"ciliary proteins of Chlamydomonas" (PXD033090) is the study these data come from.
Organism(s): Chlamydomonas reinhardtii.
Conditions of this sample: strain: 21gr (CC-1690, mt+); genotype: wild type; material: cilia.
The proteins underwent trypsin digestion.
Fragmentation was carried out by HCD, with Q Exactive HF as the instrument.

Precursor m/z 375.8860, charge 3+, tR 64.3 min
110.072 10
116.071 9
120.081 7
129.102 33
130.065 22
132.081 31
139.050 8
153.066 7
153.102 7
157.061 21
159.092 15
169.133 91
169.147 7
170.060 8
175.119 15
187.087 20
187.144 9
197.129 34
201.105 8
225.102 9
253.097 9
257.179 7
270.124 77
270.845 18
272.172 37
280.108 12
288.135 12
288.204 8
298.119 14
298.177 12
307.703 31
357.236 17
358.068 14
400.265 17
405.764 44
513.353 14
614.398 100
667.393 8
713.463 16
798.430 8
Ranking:
1) EWPVTLKPR - near certain, 99%
Monoisotopic mass: 1124.6342 Da
Mass error: +1.7 ppm
Intensity explained: 58%
Bonds covered: 7 of 8
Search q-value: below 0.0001
Measured neutral mass: 1124.636 Da
Order taken from the database: E1-W2
Annotation: 175.12 [y1 +R] | 272.17 [y2 +P] | 400.27 [y3 +K] | 513.35 [y4 +L] | 257.18 [y4^2] | 614.40 [y5 +T] | 307.70 [y5^2] | 713.46 [y6 +V] | 357.24 [y6^2] | 405.76 [y7^2 +P] | 270.85 [y7^3] | 298.12 [b2-H2O] | 288.14 [a2] | 169.13 [PV-CO internal] | 197.13 [PV internal] | 298.18 [PVT internal] | 159.09 [W immonium]